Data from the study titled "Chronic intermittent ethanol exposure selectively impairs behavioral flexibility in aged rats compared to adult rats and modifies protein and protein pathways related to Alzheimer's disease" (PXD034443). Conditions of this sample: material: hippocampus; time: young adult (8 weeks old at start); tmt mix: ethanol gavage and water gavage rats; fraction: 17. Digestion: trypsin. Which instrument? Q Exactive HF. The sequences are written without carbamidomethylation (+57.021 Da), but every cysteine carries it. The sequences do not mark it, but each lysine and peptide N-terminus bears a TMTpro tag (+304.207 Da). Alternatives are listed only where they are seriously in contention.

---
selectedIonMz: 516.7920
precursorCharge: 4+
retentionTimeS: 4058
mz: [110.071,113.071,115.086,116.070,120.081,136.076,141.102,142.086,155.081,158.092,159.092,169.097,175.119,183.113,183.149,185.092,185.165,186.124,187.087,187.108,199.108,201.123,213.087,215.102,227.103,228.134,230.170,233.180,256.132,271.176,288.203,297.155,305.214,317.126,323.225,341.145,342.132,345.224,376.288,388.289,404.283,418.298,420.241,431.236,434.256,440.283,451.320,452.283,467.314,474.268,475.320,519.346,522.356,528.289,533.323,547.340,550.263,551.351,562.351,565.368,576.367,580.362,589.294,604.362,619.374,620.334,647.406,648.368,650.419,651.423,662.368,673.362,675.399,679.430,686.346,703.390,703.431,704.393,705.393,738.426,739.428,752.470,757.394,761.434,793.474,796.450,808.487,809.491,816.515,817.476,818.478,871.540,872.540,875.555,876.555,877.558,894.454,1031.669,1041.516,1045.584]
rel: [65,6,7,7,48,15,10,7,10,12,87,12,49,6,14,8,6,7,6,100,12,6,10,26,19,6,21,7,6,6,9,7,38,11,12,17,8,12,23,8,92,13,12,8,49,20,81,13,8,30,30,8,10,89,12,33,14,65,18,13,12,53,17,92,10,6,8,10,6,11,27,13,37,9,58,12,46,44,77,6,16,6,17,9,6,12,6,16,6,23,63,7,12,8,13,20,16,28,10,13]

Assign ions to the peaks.
305.214: intact tag | 341.145: internal-PEN | 342.132: internal-DPE | 376.288: a1 | 404.283: b1 | 451.320: y1 | 475.320: b2 | 562.351: y2-H2O | 576.367: a3 | 580.362: y2 | 604.362: b3 | 679.430: y3 | 703.431: b4 | 793.474: y4 | 816.515: b5 | 1045.584: b7

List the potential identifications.
* VAEVLNDPENVEK | 0.99

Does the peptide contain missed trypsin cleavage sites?
No site was missed.